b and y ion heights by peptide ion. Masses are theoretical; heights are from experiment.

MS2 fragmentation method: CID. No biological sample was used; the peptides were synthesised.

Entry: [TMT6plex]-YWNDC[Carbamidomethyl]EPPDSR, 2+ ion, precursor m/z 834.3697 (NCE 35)
262.151 (44) "y2+";
377.178 (6) "y3+";
393.234 (8) "b1+";
474.231 (2) "y4+";
571.283 (84) "y5+";
579.313 (5) "b2+";
693.356 (4) "b3+";
700.326 (2) "y6+";
808.383 (70) "b4+";
860.357 (37) "y7+";
968.413 (9) "b5+";
975.384 (3) "y8+";
1089.427 (6) "y9+";
1097.456 (100) "b6+";
1194.509 (2) "b7+";
1275.506 (9) "y10+";
1291.562 (2) "b8+";
1406.588 (73) "b9+";
1493.620 (3) "b10+"

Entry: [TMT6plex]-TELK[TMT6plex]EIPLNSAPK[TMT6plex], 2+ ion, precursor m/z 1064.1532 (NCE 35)
331.218 (1) "b1+";
376.276 (7) "y1+";
460.260 (5) "b2+";
473.328 (82) "y2+";
544.366 (9) "y3+";
573.345 (3) "b3+";
586.868 (4) "b6++";
631.398 (12) "y4+";
745.441 (12) "y5+";
748.958 (2) "b9++";
777.985 (5) "y10++";
792.474 (6) "b10++";
827.993 (12) "b11++";
834.527 (13) "y11++";
858.525 (3) "y6+";
876.519 (1) "b12++";
899.048 (8) "y12++";
930.602 (37) "b4+";
955.577 (100) "y7+";
1059.645 (1) "b5+";
1068.661 (4) "y8+";
1172.729 (97) "b6+";
1197.704 (11) "y9+";
1269.782 (2) "b7+";
1382.866 (12) "b8+";
1496.909 (15) "b9+";
1554.962 (5) "y10+";
1583.941 (14) "b10+";
1654.978 (50) "b11+";
1668.046 (4) "y11+";
1797.089 (2) "y12+"

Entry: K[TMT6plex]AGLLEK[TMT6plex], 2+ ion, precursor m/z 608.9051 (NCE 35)
300.208 (2) "b4++";
376.276 (91) "y1+";
421.271 (1) "b6++";
429.302 (1) "b2+";
430.276 (6) "y6++";
486.324 (70) "b3+";
505.318 (5) "y2+";
599.408 (100) "b4+";
618.402 (48) "y3+";
712.492 (4) "b5+";
731.486 (60) "y4+";
788.508 (1) "y5+";
841.534 (26) "b6+";
859.545 (16) "y6+"

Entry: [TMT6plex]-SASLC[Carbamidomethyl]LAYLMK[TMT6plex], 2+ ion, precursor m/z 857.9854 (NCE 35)
317.202 (14) "b1+";
376.276 (72) "y1+";
388.239 (16) "b2+";
475.271 (46) "b3+";
507.316 (69) "y2+";
588.355 (34) "b4+";
620.400 (63) "y3+";
664.369 (6) "y9++";
699.888 (5) "y10++";
748.386 (80) "b5+";
783.464 (100) "y4+";
861.470 (24) "b6+";
932.507 (99) "b7+";
967.585 (48) "y6+";
1095.571 (78) "b8+";
1127.615 (78) "y7+";
1208.655 (58) "b9+";
1240.699 (23) "y8+";
1327.732 (32) "y9+";
1339.695 (28) "b10+";
1398.769 (19) "y10+"

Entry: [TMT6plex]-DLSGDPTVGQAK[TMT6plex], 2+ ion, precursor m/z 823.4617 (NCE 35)
345.197 (8) "b1+";
376.276 (5) "y1+";
447.313 (5) "y2+";
458.281 (5) "b2+";
545.313 (4) "b3+";
575.371 (2) "y3+";
602.335 (3) "b4+";
632.393 (14) "y4+";
717.362 (100) "b5+";
731.461 (4) "y5+";
814.414 (4) "b6+";
915.462 (3) "b7+";
929.562 (91) "y7+";
1014.531 (4) "b8+";
1044.589 (2) "y8+";
1071.552 (1) "b9+";
1101.610 (4) "y9+";
1188.642 (4) "y10+";
1199.611 (2) "b10+";
1270.648 (2) "b11+";
1301.726 (4) "y11+"

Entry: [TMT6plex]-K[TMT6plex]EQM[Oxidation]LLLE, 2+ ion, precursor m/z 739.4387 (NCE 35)
261.145 (1) "y2+";
487.313 (1) "y4+";
496.286 (7) "b4++";
552.828 (25) "b5++";
587.428 (3) "b1+";
609.370 (100) "b6++";
634.348 (52) "y5+";
665.912 (94) "b7++";
716.471 (6) "b2+";
844.529 (3) "b3+";
991.565 (2) "b4+";
1104.649 (1) "b5+";
1217.733 (2) "b6+"

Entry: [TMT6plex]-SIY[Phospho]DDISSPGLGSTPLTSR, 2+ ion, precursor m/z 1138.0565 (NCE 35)
363.199 (2) "y3+";
430.286 (2) "b2+";
476.283 (1) "y4+";
573.336 (19) "y5+";
630.333 (2) "y13++";
673.316 (5) "b3+";
674.383 (10) "y6+";
761.415 (6) "y7+";
788.343 (41) "b4+";
801.902 (2) "y16++";
818.437 (20) "y8+";
903.370 (57) "b5+";
923.417 (2) "y17++";
931.521 (6) "y9+";
988.542 (17) "y10+";
1016.454 (25) "b6+";
1085.595 (100) "y11+";
1103.486 (8) "b7+";
1172.627 (41) "y12+";
1190.518 (5) "b8+";
1259.659 (25) "y13+";
1287.571 (8) "b9+";
1344.592 (4) "b10+";
1372.743 (50) "y14+";
1457.676 (11) "b11+";
1487.770 (36) "y15+";
1514.698 (6) "b12+";
1602.797 (5) "y16+";
1702.777 (2) "b14+";
1845.827 (2) "y17+";
1912.914 (2) "b16+";
1958.911 (3) "y18+"

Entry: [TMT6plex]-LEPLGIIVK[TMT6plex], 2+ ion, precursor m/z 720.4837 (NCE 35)
343.254 (16) "b1+";
376.276 (21) "y1+";
472.297 (69) "b2+";
475.344 (16) "y2+";
549.360 (2) "y8++";
569.350 (3) "b3+";
588.428 (22) "y3+";
682.434 (10) "b4+";
701.512 (7) "y4+";
739.455 (8) "b5+";
758.534 (17) "y5+";
852.539 (12) "b6+";
871.618 (5) "y6+";
965.623 (12) "b7+";
968.671 (100) "y7+";
1064.692 (16) "b8+";
1097.713 (16) "y8+"

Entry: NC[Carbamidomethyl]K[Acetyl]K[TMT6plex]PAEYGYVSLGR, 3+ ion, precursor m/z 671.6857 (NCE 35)
223.097 (1) "b3++";
232.140 (3) "y2+";
266.166 (2) "y5++";
275.081 (9) "b2+";
345.224 (31) "y3+";
347.698 (3) "y6++";
376.208 (81) "y7++";
401.726 (100) "b4++";
432.257 (20) "y4+";
445.186 (25) "b3+";
450.252 (9) "b5++";
457.740 (9) "y8++";
485.771 (33) "b6++";
522.261 (5) "y9++";
531.325 (32) "y5+";
550.292 (51) "b7++";
557.780 (18) "y10++";
606.306 (64) "y11++";
631.824 (81) "b8++";
660.334 (66) "b9++";
694.388 (17) "y6+";
741.866 (25) "b10++";
751.410 (52) "y7+";
784.935 (49) "y12++";
791.400 (36) "b11++";
802.444 (49) "b4+";
834.916 (54) "b12++";
869.988 (65) "y13++";
891.458 (14) "b13++";
899.497 (11) "b5+";
914.473 (56) "y8+";
919.969 (20) "b14++";
950.003 (4) "y14++";
970.534 (6) "b6+";
1043.516 (17) "y9+";
1099.577 (4) "b7+";
1114.553 (9) "y10+";
1211.605 (71) "y11+";
1262.640 (1) "b8+";
1482.725 (2) "b10+"